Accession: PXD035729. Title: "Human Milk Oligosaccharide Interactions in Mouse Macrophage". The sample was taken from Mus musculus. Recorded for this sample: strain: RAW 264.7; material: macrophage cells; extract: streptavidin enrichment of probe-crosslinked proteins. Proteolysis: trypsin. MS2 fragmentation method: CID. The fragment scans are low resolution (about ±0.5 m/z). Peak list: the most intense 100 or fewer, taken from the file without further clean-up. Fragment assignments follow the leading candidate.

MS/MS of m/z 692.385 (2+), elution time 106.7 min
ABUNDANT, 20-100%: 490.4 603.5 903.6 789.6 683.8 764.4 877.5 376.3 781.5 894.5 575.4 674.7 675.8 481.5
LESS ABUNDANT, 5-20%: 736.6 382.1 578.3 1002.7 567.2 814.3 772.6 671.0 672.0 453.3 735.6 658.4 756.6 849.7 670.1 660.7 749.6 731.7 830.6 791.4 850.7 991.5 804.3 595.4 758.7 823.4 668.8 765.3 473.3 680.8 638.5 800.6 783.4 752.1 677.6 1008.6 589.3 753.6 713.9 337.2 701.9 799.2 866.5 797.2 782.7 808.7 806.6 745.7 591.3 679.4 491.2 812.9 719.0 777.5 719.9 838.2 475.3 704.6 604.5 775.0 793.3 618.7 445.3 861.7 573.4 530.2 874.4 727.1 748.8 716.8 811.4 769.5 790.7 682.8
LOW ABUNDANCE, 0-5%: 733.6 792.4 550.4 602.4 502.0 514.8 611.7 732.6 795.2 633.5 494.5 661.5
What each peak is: 376.3 [y1 +K(tmt)]; 490.4 [y2 +N]; 603.5 [y3 +I]; 789.6 [y4 +W]; 903.6 [y5 +N]; 1002.7 [y6 +V]; 575.4 [y7^2 +F]; 382.1 [b3 +YAF]; 481.5 [b4 +V]; 595.4 [b5 +N]; 781.5 [b6 +W]; 894.5 [b7 +I]; 1008.6 [b8 +N]; 473.3 [y2-NH3]; 772.6 [y4-NH3]; 578.3 [b5-NH3]; 764.4 [b6-NH3]; 877.5 [b7-NH3]; 991.5 [b8-NH3]; 453.3 [a4]; 683.8 [precursor-H2O^2]; 491.2 [y2 M+1]; 604.5 [y3 M+1]; 765.3 [b6-NH3 M+1]; 782.7 [b6 M+1]; 790.7 [y4 M+1]
Proposed peptides:
  YAFVNWINK(tmt) | very strong
Modifications: a TMT 6/10/11-plex tag on K9 | Neutral mass: 1382.755 Da | Order not shown by the fragments: Y1-A2